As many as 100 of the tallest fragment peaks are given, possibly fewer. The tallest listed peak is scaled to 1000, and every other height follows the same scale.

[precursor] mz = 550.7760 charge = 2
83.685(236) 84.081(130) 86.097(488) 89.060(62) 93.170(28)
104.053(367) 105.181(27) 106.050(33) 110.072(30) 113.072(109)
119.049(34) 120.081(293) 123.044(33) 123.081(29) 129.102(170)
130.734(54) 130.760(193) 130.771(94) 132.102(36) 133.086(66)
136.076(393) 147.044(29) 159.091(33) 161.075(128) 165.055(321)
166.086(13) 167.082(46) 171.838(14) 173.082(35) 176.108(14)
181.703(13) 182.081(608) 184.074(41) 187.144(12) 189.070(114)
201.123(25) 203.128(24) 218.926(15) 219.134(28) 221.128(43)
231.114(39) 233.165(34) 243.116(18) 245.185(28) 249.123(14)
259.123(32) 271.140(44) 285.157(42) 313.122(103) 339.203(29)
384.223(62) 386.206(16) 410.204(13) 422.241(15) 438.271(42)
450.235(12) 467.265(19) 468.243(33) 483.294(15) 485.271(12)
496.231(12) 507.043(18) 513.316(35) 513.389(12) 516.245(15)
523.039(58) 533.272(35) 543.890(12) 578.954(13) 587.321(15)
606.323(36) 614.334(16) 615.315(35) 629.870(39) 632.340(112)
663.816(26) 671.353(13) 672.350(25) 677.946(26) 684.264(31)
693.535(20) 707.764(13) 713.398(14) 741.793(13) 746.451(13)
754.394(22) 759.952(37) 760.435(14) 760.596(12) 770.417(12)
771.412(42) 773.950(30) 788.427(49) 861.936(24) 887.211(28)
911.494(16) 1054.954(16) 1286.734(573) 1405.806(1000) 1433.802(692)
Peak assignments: 182.081 = y1, 313.122 = y2, 249.123 = b2, 533.272 = b5, 632.340 = b6, 788.427 = b8, 231.114 = b2-H2O, 516.245 = b5-NH3, 614.334 = b6-H2O, 615.315 = b6-NH3, 713.398 = b7-H2O, 770.417 = b8-H2O, 221.128 = a2, 760.435 = a8, 271.140 = internal-GNV, 285.157 = internal-LGN, 384.223 = internal-LGNV, 386.206 = internal-TLGN, 86.097 = immonium L/I, 104.053 = immonium M, 120.081 = immonium F, 136.076 = immonium Y
ID: FTLGNVVGMY 99%
Modified residues: none; Chemical formula: C51H77N11O14S; Theoretical neutral mass: 1099.5372 Da; Mass error: +0.2 ppm; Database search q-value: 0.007; Protein match: Short transmembrane mitochondrial protein 1 (STMP1, E0CX11); Protein positions: 8-17; Organism: Homo sapiens; Measured neutral mass: 1099.537 Da; Stretches of unproven order: F1-T2, L3-N5, V7-G8

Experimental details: The sample material stems from Homo sapiens. Sample details: strain: Fibro-iPSC; material: cells; treatment: untreated; extract: MHC class I immunoprecipitation (W6/32). The peptides were not produced by a protease digestion step. Data were collected on Q Exactive HF.